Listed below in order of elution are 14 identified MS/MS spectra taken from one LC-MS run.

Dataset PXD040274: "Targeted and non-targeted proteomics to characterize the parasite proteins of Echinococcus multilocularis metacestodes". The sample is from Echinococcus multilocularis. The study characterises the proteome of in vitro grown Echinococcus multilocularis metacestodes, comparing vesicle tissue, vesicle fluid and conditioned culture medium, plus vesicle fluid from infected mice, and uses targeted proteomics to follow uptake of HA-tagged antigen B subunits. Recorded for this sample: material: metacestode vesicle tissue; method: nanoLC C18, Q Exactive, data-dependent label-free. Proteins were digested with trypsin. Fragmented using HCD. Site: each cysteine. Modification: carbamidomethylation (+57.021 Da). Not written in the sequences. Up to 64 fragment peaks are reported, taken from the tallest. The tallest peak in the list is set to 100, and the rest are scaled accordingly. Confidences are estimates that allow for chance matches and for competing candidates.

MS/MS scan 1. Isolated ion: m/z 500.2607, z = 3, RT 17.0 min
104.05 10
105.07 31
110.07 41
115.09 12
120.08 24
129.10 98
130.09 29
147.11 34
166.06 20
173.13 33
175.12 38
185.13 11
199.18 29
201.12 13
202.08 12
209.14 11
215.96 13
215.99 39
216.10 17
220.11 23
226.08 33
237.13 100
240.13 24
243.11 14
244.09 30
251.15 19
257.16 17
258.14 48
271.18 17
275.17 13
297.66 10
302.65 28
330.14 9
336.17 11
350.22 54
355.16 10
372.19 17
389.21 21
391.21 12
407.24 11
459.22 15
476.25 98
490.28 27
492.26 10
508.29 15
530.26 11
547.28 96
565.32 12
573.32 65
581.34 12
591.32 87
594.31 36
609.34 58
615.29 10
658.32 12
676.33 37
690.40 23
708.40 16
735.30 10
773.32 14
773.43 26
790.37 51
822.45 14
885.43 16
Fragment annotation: b2 237.13, y1-H2O 129.10, y4 476.25, y5 547.28, b6-H2O 591.32, b6 609.34, b3 350.22, y7 790.37, y2-NH3 258.14, imm. H 110.07, y6 676.33, y1 147.11, int(TV-CO) 173.13, int(NE-H2O) 226.08, int(NE) 244.09, y1-NH3 130.09, b5-H2O 490.28, b7-H2O 690.40, y3 389.21, int(HL) 251.15, y2-H2O 257.16, int(NE-CO) 216.10, y3-NH3 372.19, b7 708.40, y4-NH3 459.22, b5 508.29, b8 822.45, int(NQ) 243.11, int(TV) 201.12, y2 275.17, y6-H2O 658.32, a6 581.34, int(SN) 202.08, b4 407.24, a2 209.14, y5-NH3 530.26, int(SNQ) 330.14
Potential peptides: {"VHLGTTVNEASNQK as its M+1 isotope": "near certain"}
Calculated monoisotopic mass: 1496.7583 Da
Matched intensity: 69%
Bond coverage: 12 of 13
Protein: Synaptotagmin 2 (EmuJ_001009500, A0A068YJD2)
Observed mass: 1497.760 Da (M+1 peak)

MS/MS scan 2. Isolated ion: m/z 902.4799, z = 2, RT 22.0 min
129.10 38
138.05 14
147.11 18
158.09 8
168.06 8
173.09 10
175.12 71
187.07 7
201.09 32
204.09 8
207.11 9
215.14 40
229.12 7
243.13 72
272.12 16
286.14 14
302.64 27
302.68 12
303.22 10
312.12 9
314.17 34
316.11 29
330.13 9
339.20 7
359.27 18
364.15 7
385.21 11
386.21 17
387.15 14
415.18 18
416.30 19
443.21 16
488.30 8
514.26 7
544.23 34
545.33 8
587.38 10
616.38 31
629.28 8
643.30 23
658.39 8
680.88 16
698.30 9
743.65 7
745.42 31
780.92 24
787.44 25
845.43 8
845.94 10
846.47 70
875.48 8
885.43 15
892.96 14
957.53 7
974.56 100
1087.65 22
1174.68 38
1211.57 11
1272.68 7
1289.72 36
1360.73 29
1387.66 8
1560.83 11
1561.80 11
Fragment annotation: y8 974.56, b2 243.13, y1 175.12, y7 846.47, a2 215.14, y10 1174.68, y11 1289.72, b3 314.17, int(EA) 201.09, y5 616.38, y6 745.42, int(EAD) 316.11, y12 1360.73, y14 2+ 780.92, y9 1087.65, y3 416.30, y12 2+ 680.88, int(AEA) 272.12, b4 443.21, int(AEAD) 387.15, precursor-H2O 2+ 892.96, y14 1560.83, y15 2+ isotope 845.94, y2 303.22, int(EA-CO) 173.09, int(EAE) 330.13, b7-H2O 698.30, int(EAE-H2O) 312.12, y4 545.33, b6 629.28, y1-NH3 158.09, y15 2+ 845.43, b13 1387.66, int(AD) 187.07, y8-NH3 957.53, b5 514.26, y11-NH3 1272.68
Potential peptides: {"LEAEADSIKTEAEIKR as its M+1 isotope": "near certain"}
Calculated monoisotopic mass: 1801.9422 Da
Matched intensity: 69%
Bond coverage: 15 of 15
Observed mass: 1802.945 Da (M+1 peak)

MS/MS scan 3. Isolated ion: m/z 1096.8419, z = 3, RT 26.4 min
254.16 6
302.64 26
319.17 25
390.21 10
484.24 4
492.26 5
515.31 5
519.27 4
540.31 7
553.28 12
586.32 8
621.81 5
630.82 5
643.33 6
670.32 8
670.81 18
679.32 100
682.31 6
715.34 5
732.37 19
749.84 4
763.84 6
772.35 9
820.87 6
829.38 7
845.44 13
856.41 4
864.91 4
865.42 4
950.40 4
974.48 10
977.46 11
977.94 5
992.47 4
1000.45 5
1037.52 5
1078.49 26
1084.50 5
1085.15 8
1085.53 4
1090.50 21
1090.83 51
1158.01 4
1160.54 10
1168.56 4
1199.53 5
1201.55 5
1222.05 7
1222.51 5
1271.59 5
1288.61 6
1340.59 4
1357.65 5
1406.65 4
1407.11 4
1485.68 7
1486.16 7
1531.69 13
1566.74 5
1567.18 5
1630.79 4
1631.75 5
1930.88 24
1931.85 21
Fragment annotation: b12 2+ 679.32, precursor-NH3 3+ 1090.83, y3 319.17, y20 1930.88, precursor-H2O 3+ 1090.50, y8 732.37, b12-NH3 2+ 670.81, y16 1531.69, y9 845.44, y12 1160.54, y10 974.48, b14 2+ 772.35, b12-H2O 2+ 670.32, b23 2+ 1222.05, b15 2+ 829.38, b4-NH3 540.31, y13 1288.61, b15-NH3 2+ 820.87, b2 254.16, b14-NH3 2+ 763.84, y13-NH3 1271.59, b19 2+ 1000.45, b8 2+ 492.26, b12 1357.65, b9-NH3 1037.52, b11 2+ 621.81, b21-NH3 2+ 1084.50, y8-NH3 715.34, b10-NH3 1168.56, b9-NH3 2+ 519.27, b12-NH3 1340.59, y17 1630.79, y11-H2O 1085.53
Potential peptides: {"RPFRPSQNAMGDGENVGGEQGEELGGGLEGSR as its M+1 isotope": "very likely"}
Calculated monoisotopic mass: 3286.5021 Da
Matched intensity: 65%
Bond coverage: 13 of 31
Protein: Nuclease sensitive element binding protein (EmuJ_000490500, A0A068Y5S9)
Observed mass: 3287.504 Da (M+1 peak)

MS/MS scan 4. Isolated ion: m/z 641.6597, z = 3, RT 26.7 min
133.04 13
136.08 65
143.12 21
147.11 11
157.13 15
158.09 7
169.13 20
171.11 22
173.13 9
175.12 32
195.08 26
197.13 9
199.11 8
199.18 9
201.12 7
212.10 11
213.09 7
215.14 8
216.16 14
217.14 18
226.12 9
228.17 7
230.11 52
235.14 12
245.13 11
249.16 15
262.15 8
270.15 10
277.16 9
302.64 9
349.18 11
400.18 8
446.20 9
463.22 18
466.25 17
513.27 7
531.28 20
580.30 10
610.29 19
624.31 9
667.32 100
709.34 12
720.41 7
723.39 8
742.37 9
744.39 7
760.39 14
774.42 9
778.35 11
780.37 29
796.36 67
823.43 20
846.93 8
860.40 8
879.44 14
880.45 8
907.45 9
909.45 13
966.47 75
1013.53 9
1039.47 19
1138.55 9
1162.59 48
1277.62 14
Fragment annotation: y6 667.32, y9 966.47, y7 796.36, b2 230.11, y11 1162.59, y1 175.12, int(GL) 171.11, int(GL-CO) 143.12, int(PV-CO) 169.13, y4 463.22, y12 1277.62, b7 760.39, y8 909.45, y3 349.18, b2-H2O 212.10, y7-H2O 778.35, b10 1013.53, int(TV-CO) 173.13, y4-NH3 446.20, int(PV) 197.13, b7-H2O 742.37, b4-H2O 400.18, y16 2+ 846.93, y2 262.15, int(VK) 228.17, y14-NH3 2+ 744.39, b2-NH3 213.09, y1-NH3 158.09, int(TV) 201.12
Potential peptides: {"TQSTVKDPVGLEGFNSSR as its M+1 isotope": "near certain"}
Calculated monoisotopic mass: 1920.9541 Da
Matched intensity: 56%
Bond coverage: 11 of 17
Protein: O-acyltransferase (A0A068Y9Z4)
Observed mass: 1921.957 Da (M+1 peak)

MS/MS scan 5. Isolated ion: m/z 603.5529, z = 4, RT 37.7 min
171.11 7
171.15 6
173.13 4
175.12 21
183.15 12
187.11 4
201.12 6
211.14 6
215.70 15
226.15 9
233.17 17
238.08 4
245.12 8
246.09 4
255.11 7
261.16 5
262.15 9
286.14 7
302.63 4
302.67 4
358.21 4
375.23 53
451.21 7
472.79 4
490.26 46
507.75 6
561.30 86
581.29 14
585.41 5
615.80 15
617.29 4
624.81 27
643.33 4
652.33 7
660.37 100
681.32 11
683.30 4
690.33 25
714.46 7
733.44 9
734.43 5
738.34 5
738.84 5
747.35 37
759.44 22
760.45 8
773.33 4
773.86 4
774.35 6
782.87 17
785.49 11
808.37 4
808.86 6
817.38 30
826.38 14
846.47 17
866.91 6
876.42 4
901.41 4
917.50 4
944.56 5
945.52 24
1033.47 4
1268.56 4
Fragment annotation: y6 660.37, y5 561.30, y3 375.23, y4 490.26, b13 2+ 747.35, b15-H2O 2+ 817.38, b11 2+ 624.81, b12 2+ 690.33, y7 759.44, y1 175.12, b14 2+ 782.87, int(LF-CO) 233.17, y8 846.47, b11-H2O 2+ 615.80, b15 2+ 826.38, b10 2+ 581.29, b12-H2O 2+ 681.32, b2 226.15, y2 262.15, y2-NH3 245.12, int(VA) 171.11, int(VAD) 286.14, b8 2+ 451.21, b14-NH3 2+ 774.35, int(LS) 201.12, b16-H2O 2+ 866.91, b9 2+ 507.75, b13-NH3 2+ 738.84, b13-H2O 2+ 738.34, int(LF) 261.16, int(MN) 246.09, y3-NH3 358.21, int(LS-CO) 173.13, b14-H2O 2+ 773.86, b8 901.41, y9 917.50, int(SV) 187.11
Potential peptides: {"KPGMTRDDLFSMNASVVADLSR as its M+1 isotope": "near certain"}
Calculated monoisotopic mass: 2409.1781 Da
Matched intensity: 79%
Bond coverage: 15 of 21
Observed mass: 2410.182 Da (M+1 peak)

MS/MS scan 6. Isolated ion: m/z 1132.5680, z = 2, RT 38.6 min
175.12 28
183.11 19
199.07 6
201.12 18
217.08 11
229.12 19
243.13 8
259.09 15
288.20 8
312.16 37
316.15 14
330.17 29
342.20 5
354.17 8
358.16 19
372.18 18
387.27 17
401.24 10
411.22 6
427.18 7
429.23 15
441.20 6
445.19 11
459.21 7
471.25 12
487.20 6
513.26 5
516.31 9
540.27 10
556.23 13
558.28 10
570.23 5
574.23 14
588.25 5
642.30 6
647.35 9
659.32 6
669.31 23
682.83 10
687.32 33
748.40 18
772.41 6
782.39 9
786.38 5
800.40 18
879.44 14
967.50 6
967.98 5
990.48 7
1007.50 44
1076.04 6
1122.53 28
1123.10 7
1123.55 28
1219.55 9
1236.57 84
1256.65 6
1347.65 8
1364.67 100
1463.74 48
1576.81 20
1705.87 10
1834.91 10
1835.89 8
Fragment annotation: y11 1364.67, y10 1236.57, y12 1463.74, y8 1007.50, b3-H2O 312.16, b6 687.32, b3 330.17, y1 175.12, y9 1122.53, precursor-NH3 2+ 1123.55, b6-H2O 669.31, y13 1576.81, int(EV) 229.12, int(EVE) 358.16, b2-H2O 183.11, b2 201.12, b7 800.40, int(EEL) 372.18, y6 748.40, y3 387.27, int(EE) 259.09, b4 429.23, y7 879.44, int(SEV) 316.15, int(VEEL) 471.25, int(SEVE) 445.19, int(SE) 217.08, b5-H2O 540.27, a4 401.24, y14 1705.87, b5 558.28, y11 2+ 682.83, y15 1834.91, y4 516.31, b7-H2O 782.39, y5 647.35, y10-NH3 1219.55, int(EEL-H2O) 354.17, y2 288.20, y11-NH3 1347.65, int(EL) 243.13, y8-NH3 990.48, y16 2+ 967.50, b11 1256.65, int(SE-H2O) 199.07, a6 659.32, a7 772.41, int(EVEE) 487.20, b4-H2O 411.22, int(ELV) 342.20
Potential peptides: {"LSEVEELVKNDQMTMEVIR as its M+1 isotope": "near certain"}
Calculated monoisotopic mass: 2262.1236 Da
Matched intensity: 90%
Bond coverage: 17 of 18
Protein: UTP--glucose-1-phosphate uridylyltransferase (EmuJ_000843500, A0A068Y7S5)
Observed mass: 2263.121 Da (M+1 peak)

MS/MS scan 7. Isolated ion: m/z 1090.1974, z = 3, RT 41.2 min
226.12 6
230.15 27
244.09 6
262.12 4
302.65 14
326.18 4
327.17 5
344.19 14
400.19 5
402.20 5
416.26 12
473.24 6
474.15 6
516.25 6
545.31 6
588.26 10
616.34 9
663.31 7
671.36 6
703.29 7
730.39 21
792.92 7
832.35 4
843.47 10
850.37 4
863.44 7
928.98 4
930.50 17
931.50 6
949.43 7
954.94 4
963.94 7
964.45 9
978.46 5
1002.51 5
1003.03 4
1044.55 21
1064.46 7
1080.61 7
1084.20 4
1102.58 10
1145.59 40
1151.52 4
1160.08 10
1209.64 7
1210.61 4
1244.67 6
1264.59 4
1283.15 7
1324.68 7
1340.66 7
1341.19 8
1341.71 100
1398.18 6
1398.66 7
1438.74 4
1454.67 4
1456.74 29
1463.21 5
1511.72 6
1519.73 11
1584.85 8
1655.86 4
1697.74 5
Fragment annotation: y12 1341.71, y10 1145.59, y13 1456.74, b2 230.15, y9 1044.55, y6 730.39, y8 930.50, b3 344.19, y3 416.26, y27 2+ 1519.73, y7 843.47, y20 2+ 1102.58, y21 2+ 1160.08, b5 588.26, b17 2+ isotope 964.45, y5 616.34, y14 1584.85, b8 949.43, b6 703.29, y22 2+ 1209.64, y14 2+ 792.92, b9 1064.46, y23 2+ 1283.15, y24 2+ 1340.66, b17 2+ 963.94, y12-NH3 1324.68, y16-NH3 2+ 863.44, int(NE) 244.09, y4 545.31, y25 2+ 1398.18, int(NEDD) 474.15, y12 2+ 671.36, y11 1244.67, b4 473.24, b3-NH3 327.17, int(SAKD) 402.20, y18 2+ 1002.51, b17-H2O 2+ 954.94, b7 850.37, y15 1655.86, int(FN) 262.12, b3-H2O 326.18, y17 2+ 928.98, precursor-NH3 3+ 1084.20, b11 1264.59, b7-H2O 832.35, y13-H2O 1438.74
Potential peptides: {"TKNEDDFVDSLFNSAKDPVTNSINAEQLR as its M+1 isotope": "near certain"}
Calculated monoisotopic mass: 3266.5691 Da
Matched intensity: 84%
Bond coverage: 23 of 28
Protein: Calpain (EmuJ_000719700, A0A068YBR8)
Observed mass: 3267.570 Da (M+1 peak)

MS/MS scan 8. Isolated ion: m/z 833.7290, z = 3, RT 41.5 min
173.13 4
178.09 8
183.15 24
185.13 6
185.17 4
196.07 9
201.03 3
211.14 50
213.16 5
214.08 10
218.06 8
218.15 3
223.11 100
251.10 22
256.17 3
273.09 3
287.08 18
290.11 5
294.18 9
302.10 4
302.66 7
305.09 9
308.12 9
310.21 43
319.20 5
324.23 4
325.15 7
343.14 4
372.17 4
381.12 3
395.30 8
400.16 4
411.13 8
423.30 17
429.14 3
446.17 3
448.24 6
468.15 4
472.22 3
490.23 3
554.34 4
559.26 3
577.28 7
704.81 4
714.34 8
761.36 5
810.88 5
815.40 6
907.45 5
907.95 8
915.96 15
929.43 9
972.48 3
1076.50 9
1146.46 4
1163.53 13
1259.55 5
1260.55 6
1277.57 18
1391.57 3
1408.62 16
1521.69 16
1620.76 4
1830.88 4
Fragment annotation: a2 223.11, int(IP) 211.14, int(PLV) 310.21, int(IP-CO) 183.15, b2 251.10, y11 1277.57, int(GCS-H2O) 287.08, int(IPLV) 423.30, y12 1408.62, y13 1521.69, y16 2+ 915.96, y10 1163.53, int(GCS) 305.09, y8 929.43, b3 308.12, y9 1076.50, y6 714.34, y16-NH3 2+ isotope 907.95, int(GC) 218.06, y5 577.28, y11-NH3 1260.55, y4 448.24, y7 815.40, y13 2+ 761.36, b3-H2O 290.11, y14 2+ 810.88, y16-NH3 2+ 907.45, int(LV) 213.16, y3 319.20, y11-H2O 1259.55, y12 2+ 704.81, int(PLVLM) 554.34, y14 1620.76, int(IPL) 324.23, y16 1830.88, int(LV-CO) 185.17, b4 468.15, y17 2+ 972.48, y2 218.15, y12-NH3 1391.57, int(YGC) 381.12, y5-H2O 559.26
Potential peptides: {"SYGCSIPLVLMNSFNTHEETAK as its M+1 isotope": "near certain"}
Calculated monoisotopic mass: 2497.1617 Da
Matched intensity: 81%
Bond coverage: 18 of 21
Protein: UTP--glucose-1-phosphate uridylyltransferase (EmuJ_000843500, A0A068Y7S5)
Observed mass: 2498.165 Da (M+1 peak)

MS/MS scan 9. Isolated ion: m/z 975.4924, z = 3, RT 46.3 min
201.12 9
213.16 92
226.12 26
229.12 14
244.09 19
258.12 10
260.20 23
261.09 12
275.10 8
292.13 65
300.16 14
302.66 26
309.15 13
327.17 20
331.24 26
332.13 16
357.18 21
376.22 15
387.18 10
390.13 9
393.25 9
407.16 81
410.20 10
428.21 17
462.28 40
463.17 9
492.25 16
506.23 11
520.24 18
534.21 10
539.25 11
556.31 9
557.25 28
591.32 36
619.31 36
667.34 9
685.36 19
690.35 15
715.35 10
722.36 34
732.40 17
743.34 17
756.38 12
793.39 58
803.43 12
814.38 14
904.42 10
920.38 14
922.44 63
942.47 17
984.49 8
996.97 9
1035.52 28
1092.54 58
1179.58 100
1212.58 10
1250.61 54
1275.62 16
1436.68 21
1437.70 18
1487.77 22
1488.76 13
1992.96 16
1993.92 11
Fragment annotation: y11 1179.58, b2 213.16, int(YQD) 407.16, int(YQ) 292.13, y8 922.44, y10 1092.54, y7 793.39, y12 1250.61, y4 462.28, b5 619.31, y5 591.32, y6 722.36, y9 1035.52, int(PQ) 226.12, y3 331.24, y2 260.20, b13 1487.77, int(QDI) 357.18, y13 1436.68, int(PQT) 327.17, int(QD) 244.09, int(YQDI) 520.24, int(QDIA) 428.21, b6 732.40, int(PQTTEW) 743.34, y18 1992.96, int(EAM) 332.13, b3 376.22, int(DI) 229.12, int(DIA) 300.16, int(PQT-H2O) 309.15, b7 803.43, int(ME) 261.09, int(VYQD) 506.23, int(SGLE) 387.18, int(WA) 258.12, y8-H2O 904.42, y18 2+ 996.97, int(AMEM) 463.17, int(DI-CO) 201.12
Potential peptides: {"IVYQDIAKPQTTEWASGLEAMEMALK as its M+1 isotope": "near certain"}
Calculated monoisotopic mass: 2922.4507 Da
Matched intensity: 78%
Bond coverage: 18 of 25
Protein: Ferritin (EmuJ_000382200, A0A068Y3H6)
Observed mass: 2923.455 Da (M+1 peak)

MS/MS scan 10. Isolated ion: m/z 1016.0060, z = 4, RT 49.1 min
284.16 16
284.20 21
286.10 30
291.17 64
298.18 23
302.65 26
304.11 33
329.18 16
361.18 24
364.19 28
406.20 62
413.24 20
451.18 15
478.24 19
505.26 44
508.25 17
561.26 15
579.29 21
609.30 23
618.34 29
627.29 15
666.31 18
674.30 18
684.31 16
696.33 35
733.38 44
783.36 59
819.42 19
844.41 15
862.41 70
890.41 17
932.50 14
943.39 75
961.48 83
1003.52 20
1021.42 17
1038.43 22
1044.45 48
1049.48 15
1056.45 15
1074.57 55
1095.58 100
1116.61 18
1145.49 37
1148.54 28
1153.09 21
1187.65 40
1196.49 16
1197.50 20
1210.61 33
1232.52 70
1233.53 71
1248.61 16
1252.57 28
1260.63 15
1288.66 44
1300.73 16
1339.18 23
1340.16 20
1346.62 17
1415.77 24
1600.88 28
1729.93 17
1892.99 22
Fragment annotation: y20 2+ 1095.58, y9 961.48, y8 862.41, y3 291.17, y4 406.20, y10 1074.57, y5 505.26, y24 2+ 1288.66, y7 733.38, y11 1187.65, y22 2+ 1210.61, int(STD) 304.11, int(STD-H2O) 286.10, y6 618.34, y15 1600.88, b12-H2O 1252.57, b3 364.19, y13 1415.77, int(PSI) 298.18, y25 2+ 1339.18, y17 1892.99, b10-H2O 1038.43, b5 579.29, y21 2+ 1153.09, b4 478.24, b6 666.31, y16 1729.93, y12 1300.73, int(LNT) 329.18, b5-H2O 561.26, y8-H2O 844.41, b10 1056.45
Potential peptides: {"SYLNTSSTDSITLTGVDDPSIYEGKDILIVEDIVDSGK as its M+1 isotope": "near certain"}
Calculated monoisotopic mass: 4058.9947 Da
Matched intensity: 56%
Bond coverage: 24 of 37
Protein: Hypoxanthine phosphoribosyltransferase (EmuJ_000758800, A0A068YCV1)
Observed mass: 4059.995 Da (M+1 peak)

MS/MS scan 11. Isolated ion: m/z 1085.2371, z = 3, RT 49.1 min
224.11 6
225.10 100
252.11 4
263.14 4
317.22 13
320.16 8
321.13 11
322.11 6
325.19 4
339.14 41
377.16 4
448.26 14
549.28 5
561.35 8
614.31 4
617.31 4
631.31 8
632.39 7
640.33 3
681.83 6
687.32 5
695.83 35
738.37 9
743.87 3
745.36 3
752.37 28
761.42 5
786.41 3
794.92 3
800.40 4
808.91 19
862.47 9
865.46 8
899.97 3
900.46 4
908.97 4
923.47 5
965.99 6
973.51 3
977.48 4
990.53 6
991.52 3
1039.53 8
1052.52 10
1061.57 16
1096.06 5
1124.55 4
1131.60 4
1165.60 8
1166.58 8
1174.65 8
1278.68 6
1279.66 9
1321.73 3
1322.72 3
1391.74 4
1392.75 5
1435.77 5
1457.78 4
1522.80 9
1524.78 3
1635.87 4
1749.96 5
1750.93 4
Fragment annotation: b2 225.10, b3 339.14, b12 2+ 695.83, b13 2+ 752.37, b14 2+ 808.91, y10 1061.57, y4 448.26, y3 317.22, b3-H2O 321.13, y8 862.47, y14 1522.80, y23-NH3 2+ 1279.66, y11 1174.65, b18 2+ 1039.53, b11 2+ 631.31, b15 2+ 865.46, y5 561.35, y9 990.53, int(HN-CO) 224.11, b17 2+ 965.99, b3-NH3 322.11, y7 761.42, b5 549.28, y13 1435.77, b19 2+ 1096.06, b12-NH3 2+ 687.32, b9 977.48, b10 1124.55, b16-NH3 2+ 900.46, y15 1635.87, int(NPI) 325.19, int(HN) 252.11, b16 2+ 908.97, b14-NH3 2+ 800.40, y12 isotope 1322.72, b27 2+ 1524.78, y9-NH3 973.51, y12 1321.73, b13-NH3 2+ 743.87, b16-H2O 2+ 899.97
Potential peptides: {"SHNPIKNGEFHEILLSNFLAQTEALMLGK as its M+2 isotope": "near certain"}
Calculated monoisotopic mass: 3250.6809 Da
Matched intensity: 78%
Bond coverage: 21 of 28
Protein: Glucose-6-phosphate isomerase (PGI, A7LKP5)
Observed mass: 3252.689 Da (M+2 peak)

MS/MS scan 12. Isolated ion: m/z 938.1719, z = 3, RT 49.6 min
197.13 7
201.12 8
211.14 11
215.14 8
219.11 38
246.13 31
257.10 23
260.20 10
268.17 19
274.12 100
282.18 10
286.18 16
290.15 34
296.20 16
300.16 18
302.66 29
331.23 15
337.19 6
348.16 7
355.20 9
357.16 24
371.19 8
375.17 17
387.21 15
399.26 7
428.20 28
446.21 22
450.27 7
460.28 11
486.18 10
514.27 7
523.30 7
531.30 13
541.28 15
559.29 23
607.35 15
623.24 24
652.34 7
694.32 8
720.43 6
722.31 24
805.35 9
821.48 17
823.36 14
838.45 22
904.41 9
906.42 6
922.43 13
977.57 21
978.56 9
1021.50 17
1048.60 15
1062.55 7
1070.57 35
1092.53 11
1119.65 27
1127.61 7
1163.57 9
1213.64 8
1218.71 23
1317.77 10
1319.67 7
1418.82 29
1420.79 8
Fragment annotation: b2 274.12, y21 2+ 1070.57, a2 246.13, y14 1418.82, y11 1119.65, int(CLT-H2O) 357.16, int(PSGEDH) 623.24, y12 1218.71, b5 559.29, int(CLTA) 446.21, b8-H2O 838.45, y9 977.57, int(LTA-H2O) 268.17, y7 821.48, int(CLT) 375.17, int(LTA) 286.18, y3 331.23, y10 1048.60, b3 387.21, b5-H2O 541.28, y5 607.35, a5 531.30, int(LP) 211.14, y4 460.28, y13 1317.77, y2 260.20, int(ALP) 282.18, int(PSGED) 486.18, int(LPSG) 355.20, int(LT) 215.14, int(VT) 201.12, int(LTAL) 399.26, int(FEA) 348.16, int(LT-H2O) 197.13, y6 720.43
Potential peptides: {"ICLTALPSGEDHVTVVAAGVTLFEALK as its M+1 isotope": "near certain"}
Calculated monoisotopic mass: 2810.4888 Da
Matched intensity: 62%
Bond coverage: 16 of 26
Observed mass: 2811.494 Da (M+1 peak)

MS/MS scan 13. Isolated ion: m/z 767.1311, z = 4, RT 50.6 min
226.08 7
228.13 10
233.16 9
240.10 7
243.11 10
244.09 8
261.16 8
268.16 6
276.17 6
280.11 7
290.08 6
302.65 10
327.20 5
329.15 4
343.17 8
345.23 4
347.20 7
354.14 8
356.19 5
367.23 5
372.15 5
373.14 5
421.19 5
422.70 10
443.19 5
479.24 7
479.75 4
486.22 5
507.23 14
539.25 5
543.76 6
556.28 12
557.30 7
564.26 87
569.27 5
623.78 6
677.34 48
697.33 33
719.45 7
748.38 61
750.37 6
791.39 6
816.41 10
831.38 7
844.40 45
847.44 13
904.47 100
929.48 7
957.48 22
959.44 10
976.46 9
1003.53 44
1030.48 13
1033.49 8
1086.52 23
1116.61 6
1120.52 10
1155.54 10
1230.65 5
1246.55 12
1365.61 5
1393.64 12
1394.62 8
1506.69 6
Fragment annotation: y9 904.47, y5 564.26, y7 748.38, y6 677.34, b7 844.40, y10 1003.53, b6 697.33, b9 1086.52, b8 957.48, y4 507.23, y8 847.44, b10 1246.55, int(QN) 243.11, int(NL) 228.13, b7 2+ 422.70, int(FI-CO) 233.16, int(EQN-H2O) 354.14, b3 343.17, int(FI) 261.16, b8 2+ 479.24, y3 347.20, a8 929.48, b12 1506.69, y11 1116.61, int(EC) 290.08, y2 276.17, b10 2+ 623.78, b9 2+ 543.76, y12 1230.65, b5 569.27, int(EQN) 372.15, int(CFI) 421.19, int(QNL) 356.19, int(AEQN) 443.19, int(NLV) 327.20, int(AEQ) 329.15
Potential peptides: {"DARPEQFIECFIAEQNLVGVAIGCATR as its M+1 isotope": "near certain"}
Calculated monoisotopic mass: 3063.4906 Da
Matched intensity: 76%
Bond coverage: 19 of 26
Observed mass: 3064.495 Da (M+1 peak)

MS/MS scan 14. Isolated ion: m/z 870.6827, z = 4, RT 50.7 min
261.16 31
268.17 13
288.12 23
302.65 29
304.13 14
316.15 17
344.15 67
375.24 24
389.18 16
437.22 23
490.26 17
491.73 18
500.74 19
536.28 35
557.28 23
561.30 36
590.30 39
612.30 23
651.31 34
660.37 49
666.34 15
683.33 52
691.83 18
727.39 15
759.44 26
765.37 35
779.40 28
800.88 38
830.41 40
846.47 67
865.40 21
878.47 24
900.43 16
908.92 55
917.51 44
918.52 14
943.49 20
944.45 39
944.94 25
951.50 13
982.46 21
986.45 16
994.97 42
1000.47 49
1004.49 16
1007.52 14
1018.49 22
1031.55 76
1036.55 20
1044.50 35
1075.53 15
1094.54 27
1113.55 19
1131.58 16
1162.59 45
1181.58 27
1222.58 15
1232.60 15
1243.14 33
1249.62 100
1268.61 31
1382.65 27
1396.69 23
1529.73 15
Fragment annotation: y16 2+ 908.92, y18 2+ 994.97, y17 2+ 944.45, y14 2+ 800.88, y13 2+ 765.37, y4 536.28, y19 2+ 1044.50, y5 651.31, b2 261.16, y11 1268.61, y6 779.40, y12 1382.65, y10 1181.58, y9 1094.54, y7 878.47, int(ASE) 288.12, int(PGLSQE) 612.30, y3 437.22, y15 2+ 865.40, b9 943.49, y12 2+ 691.83, int(SEV) 316.15, int(KDVF) 490.26, y18-NH3 2+ 986.45, y13 1529.73, y8 1007.52, int(IPG) 268.17
Potential peptides: {"FIPGLSQEAFSTIVTASEAFNSSSEVKDVFDR as its M+1 isotope": "near certain"}
Calculated monoisotopic mass: 3477.6940 Da
Matched intensity: 39%
Bond coverage: 19 of 31
Protein: Dipeptidyl peptidase 3 (EmuJ_001028100, A0A068YK72)
Observed mass: 3478.702 Da (M+1 peak)